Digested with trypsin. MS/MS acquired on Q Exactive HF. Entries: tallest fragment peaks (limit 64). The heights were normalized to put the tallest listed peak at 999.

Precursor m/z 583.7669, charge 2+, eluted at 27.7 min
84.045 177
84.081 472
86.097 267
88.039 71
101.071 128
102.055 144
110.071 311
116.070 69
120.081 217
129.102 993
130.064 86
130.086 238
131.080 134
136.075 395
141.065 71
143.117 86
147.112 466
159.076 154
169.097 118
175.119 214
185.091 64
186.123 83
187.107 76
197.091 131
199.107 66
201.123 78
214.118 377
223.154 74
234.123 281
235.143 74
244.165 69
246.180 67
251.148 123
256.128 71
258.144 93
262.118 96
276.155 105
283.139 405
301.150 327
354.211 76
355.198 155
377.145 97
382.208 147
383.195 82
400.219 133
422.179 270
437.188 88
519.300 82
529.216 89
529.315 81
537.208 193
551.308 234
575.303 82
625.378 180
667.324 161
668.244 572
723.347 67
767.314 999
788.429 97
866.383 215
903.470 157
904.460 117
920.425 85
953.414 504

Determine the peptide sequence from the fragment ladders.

With m/z 583.7669 and charge 2+, the precursor has a neutral mass of 1165.519 Da.

y ions in order from the C-terminus, measured from water plus a proton (19.018):
y1 175.119: +156.101 = R
y3 422.179: +247.060 = perhaps C(+57.02) + S (order unknown)
y4 537.208: +115.029 = D
y5 668.244: +131.036 = M
y6 767.314: +99.070 = V
y7 866.383: +99.069 = V
y8 953.414: +87.031 = S
From the last y ion to the intact peptide (MH+): 213.11 = perhaps G + R, or N + V (order unknown)

b-ion series, N-terminus onward, starting at 1.007 (a proton):
b2 214.118: +213.111 = perhaps G + R, or N + V (order unknown)
b3 301.150: +87.032 = S
b4 400.219: +99.069 = V

Partial sequence: {213.111}SVVMD{247.060}R.

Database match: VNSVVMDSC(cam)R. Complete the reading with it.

VN weighs 213.111, for the gap of 213.111.
SC(cam) weighs 247.063, for the gap of 247.060.
Whole peptide: calculated 1165.522 Da, measured 1165.519.

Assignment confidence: 0.99
Peak identities:
88.04 → imm. D
175.12 → y1
186.12 → a2
197.09 → b2-NH3
214.12 → b2
283.14 → b3-H2O
301.15 → b3
382.21 → b4-H2O
383.20 → b4-NH3
400.22 → b4
422.18 → y3
537.21 → y4
668.24 → y5
767.31 → y6
866.38 → y7
953.41 → y8